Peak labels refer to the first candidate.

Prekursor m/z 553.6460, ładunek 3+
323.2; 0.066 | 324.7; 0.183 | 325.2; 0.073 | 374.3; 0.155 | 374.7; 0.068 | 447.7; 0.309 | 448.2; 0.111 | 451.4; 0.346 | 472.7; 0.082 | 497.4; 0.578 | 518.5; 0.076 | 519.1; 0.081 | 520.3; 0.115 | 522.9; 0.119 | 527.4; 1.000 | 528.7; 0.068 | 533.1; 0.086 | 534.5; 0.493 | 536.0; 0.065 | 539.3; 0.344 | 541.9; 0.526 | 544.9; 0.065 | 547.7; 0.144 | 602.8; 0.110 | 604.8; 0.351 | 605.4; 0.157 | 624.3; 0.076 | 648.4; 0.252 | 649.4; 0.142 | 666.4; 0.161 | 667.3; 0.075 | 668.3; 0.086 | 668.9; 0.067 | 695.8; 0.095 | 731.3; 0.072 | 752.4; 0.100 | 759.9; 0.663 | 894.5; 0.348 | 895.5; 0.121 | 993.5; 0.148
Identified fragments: b6^2 at 497.4, b8^2 at 604.8, b5 or y5 at 894.5, y1 at 451.4, b2 at 539.3, y5^2 or b5^2 at 447.7, y3-18 at 648.4, y3 at 666.4, b4-18^2 or y4-18^2 at 374.3, b6 at 993.5, parent-18^3 at 547.7, y3 M+1 at 667.3
Possible sequences:
  [TMTpro]-YAPEEVNTK[TMTpro]: secure, 99%
Calculated monoisotopic mass: 1657.9172 Da; Mass error: -0.6 ppm; Share of listed intensity explained: 39%; Cleavages seen: 3 of 8; Stretches of unproven order: Y1-A2, P3-V6, N7-T8

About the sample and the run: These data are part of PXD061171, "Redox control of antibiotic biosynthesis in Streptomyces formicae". The sample analysed here came from Streptomyces formicae. Experimental condition: material: whole-cell biomass; medium: SFM agar; time: 5 days growth. Proteolysis was carried out with trypsin. How were the spectra acquired? On Orbitrap Eclipse, using CID. MS2 resolution: low (0.5 m/z tolerance).